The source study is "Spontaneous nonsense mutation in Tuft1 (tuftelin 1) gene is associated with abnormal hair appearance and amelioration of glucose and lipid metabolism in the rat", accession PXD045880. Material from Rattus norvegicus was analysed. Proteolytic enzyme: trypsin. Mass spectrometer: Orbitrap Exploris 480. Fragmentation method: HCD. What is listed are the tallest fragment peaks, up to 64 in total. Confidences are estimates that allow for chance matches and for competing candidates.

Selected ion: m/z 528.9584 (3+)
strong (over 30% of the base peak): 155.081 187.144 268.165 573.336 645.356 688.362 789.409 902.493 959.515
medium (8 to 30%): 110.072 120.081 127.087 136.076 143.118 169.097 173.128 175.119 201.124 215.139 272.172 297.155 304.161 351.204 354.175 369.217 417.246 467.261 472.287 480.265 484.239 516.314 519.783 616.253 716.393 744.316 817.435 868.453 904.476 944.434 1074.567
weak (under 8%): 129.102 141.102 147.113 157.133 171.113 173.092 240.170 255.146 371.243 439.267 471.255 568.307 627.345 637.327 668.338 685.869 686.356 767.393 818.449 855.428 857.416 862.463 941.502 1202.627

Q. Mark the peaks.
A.
* 175.119 = y1 +R
* 304.161 = y2 +E
* 417.246 = y3 +L
* 516.314 = y4 +V
* 645.356 = y5 +E
* 716.393 = y6 +A
* 817.435 = y7 +T
* 904.476 = y8 +S
* 1074.567 = y10 +GL
* 1202.627 = y11 +Q
* 685.869 = y13²⁺ +PA
* 215.139 = b2 +TL
* 568.307 = b6
* 627.345 = y5-H2O
* 187.144 = a2
* 297.155 = internal PAQ
* 354.175 = internal PAQG
* 467.261 = internal PAQGL

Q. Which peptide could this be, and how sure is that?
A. TLPAQGLSTAEVLER (99%)

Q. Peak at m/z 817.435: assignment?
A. The peak at m/z 817.435 is y7: the last 7 residues (TAEVLER), charge 1+.

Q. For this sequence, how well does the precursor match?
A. The deviation from the calculated m/z of 528.9579 is +0.9 ppm.

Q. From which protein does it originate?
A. Sphingosine-1-phosphate lyase 1 (Sgpl1, Q8CHN6), residues 115 to 129.